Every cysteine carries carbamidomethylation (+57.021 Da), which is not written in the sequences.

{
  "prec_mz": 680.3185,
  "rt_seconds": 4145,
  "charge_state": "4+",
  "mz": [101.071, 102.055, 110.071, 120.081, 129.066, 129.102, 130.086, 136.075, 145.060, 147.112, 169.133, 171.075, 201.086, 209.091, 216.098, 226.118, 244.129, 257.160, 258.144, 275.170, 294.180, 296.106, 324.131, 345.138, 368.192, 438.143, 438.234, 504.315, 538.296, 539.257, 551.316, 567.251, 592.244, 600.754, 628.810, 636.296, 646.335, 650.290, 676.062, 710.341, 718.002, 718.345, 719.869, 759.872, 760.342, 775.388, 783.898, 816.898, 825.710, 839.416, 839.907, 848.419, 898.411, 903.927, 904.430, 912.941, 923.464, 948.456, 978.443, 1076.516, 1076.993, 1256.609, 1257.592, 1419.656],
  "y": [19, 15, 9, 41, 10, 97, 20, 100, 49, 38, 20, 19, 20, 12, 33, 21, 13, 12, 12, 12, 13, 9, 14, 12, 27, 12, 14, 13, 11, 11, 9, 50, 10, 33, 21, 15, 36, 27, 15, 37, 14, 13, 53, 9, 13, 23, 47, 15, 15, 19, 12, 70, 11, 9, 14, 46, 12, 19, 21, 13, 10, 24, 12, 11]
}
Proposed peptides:
1) DKEGHPVCYNVYGFEDKELYQK [very strong]
Formula: C122H176N30O39S; Precursor mass error: +0.6 ppm; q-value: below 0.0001; Precursor neutral mass: 2717.245 Da; Order not shown by the fragments: D1-K2, E3-H5, P6-V7, C8-Y9, F14-E18
Fragment annotation:
immonium Q	101.071
immonium E	102.055
immonium H	110.071
immonium F	120.081
y1-H2O	129.102
y1-NH3	130.086
immonium Y	136.075
y1	147.112
b2-H2O	226.118
b2	244.129
y2-H2O	257.160
y2-NH3	258.144
y2	275.170
internal EGH	324.131
internal CYN	438.143
y3	438.234
a5	539.257
y4	551.316
b5	567.251
b10-NH3^2+	592.244
b10^2+	600.754
y10^2+	628.810
b11^2+	650.290
prec-NH3^4+	676.062
y11^2+	710.341
y17^3+	718.002
y12^2+	759.872
b13^2+	760.342
y13^2+	816.898
y20^3+	825.710
y15^2+	978.443
y17^2+	1076.516
y10	1256.609

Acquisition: The specimen is from Marchantia polymorpha. Sample conditions: run type: fraction series; material: thallus with rhizoids; pooled conditions: Tak-1, Tak-2, Mpfer-1, Mpmri-1; extract: strong cation exchange fractionation; fraction: SCX fraction 8. The enzyme used for digestion was trypsin. Instrument and fragmentation method: Q Exactive Plus, HCD.